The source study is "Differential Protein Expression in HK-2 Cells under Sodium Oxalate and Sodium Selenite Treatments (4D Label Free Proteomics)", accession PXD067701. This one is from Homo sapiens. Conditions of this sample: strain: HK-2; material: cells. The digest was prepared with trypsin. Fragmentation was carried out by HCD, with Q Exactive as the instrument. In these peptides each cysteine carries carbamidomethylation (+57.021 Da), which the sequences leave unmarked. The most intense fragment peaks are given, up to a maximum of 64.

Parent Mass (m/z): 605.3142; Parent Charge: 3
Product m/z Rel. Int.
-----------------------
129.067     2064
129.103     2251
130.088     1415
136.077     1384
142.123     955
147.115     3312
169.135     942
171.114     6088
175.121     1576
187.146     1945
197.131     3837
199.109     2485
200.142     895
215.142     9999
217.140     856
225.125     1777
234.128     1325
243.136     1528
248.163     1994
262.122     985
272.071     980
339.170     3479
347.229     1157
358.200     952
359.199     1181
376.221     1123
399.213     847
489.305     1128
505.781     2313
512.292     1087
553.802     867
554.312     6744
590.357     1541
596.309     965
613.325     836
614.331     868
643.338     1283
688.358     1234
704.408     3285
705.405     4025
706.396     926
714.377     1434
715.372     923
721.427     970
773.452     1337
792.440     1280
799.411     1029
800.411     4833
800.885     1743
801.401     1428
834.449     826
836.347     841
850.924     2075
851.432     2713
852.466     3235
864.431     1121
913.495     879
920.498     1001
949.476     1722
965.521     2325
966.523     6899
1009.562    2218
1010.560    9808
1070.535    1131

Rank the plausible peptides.
LTGSTFHDQIAMLSHR (0.99)

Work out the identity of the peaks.
175.121 (y1), 399.213 (y3), 512.292 (y4), 643.338 (y5), 714.377 (y6), 1070.535 (y9), 800.411 (y14++), 850.924 (y15++), 215.142 (b2), 359.199 (b4), 197.131 (b2-H2O), 187.146 (a2), 851.432 (y15++ 13C)

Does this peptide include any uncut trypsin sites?
None present.

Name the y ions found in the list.
y1, y3, y4, y5, y6, y9, y14 and y15.

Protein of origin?
Double-stranded RNA-specific adenosine deaminase (ADAR, P55265), residues 835 to 850.